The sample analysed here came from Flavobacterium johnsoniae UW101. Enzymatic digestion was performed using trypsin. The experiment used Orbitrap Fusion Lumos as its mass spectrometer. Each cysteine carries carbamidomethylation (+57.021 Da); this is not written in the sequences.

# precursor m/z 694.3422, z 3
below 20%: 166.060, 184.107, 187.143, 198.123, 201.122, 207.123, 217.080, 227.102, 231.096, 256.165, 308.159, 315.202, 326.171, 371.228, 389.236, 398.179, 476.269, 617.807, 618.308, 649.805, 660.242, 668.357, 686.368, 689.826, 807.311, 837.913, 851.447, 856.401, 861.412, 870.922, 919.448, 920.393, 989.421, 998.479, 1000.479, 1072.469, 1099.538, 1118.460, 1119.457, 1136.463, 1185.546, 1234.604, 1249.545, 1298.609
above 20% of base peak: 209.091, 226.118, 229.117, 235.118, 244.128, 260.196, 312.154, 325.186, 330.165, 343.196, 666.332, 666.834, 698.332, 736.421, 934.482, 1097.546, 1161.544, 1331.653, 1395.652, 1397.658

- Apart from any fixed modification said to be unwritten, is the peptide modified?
  Affirmative: oxidation on M10.

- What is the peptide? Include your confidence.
  DKVETIPHYM(ox)DFLSELK [99%]

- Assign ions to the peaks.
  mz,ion
201.12,internal LS
207.12,internal PH-CO
217.08,internal SE
226.12,b(2)-H2O
227.10,b(2)-NH3
229.12,internal VE
231.10,internal ET
235.12,internal PH
244.13,b(2)
260.20,y(2)
312.15,internal VET-H2O
315.20,a(3)
325.19,b(3)-H2O
326.17,b(3)-NH3
330.17,internal VET
343.20,b(3)
371.23,y(3)-H2O
389.24,y(3)
398.18,internal PHY
476.27,y(4)
617.81,y(10)-CH4SO²⁺
618.31,y(10)-CH4SO²⁺ iso1
649.81,y(10)²⁺
660.24,internal PHYM(ox)D
666.33,y(11)-CH4SO²⁺
666.83,y(11)-CH4SO²⁺ iso1
668.36,b(6)-H2O
686.37,b(6)
698.33,y(11)²⁺
736.42,y(6)
807.31,internal PHYM(ox)DF
851.45,y(7)
861.41,y(14)-NH3²⁺
919.45,y(15)²⁺
934.48,y(8)-CH4SO
998.48,y(8)
1097.55,y(9)-CH4SO
1161.54,y(9)
1234.60,y(10)-CH4SO
1298.61,y(10)
1331.65,y(11)-CH4SO
1395.65,y(11)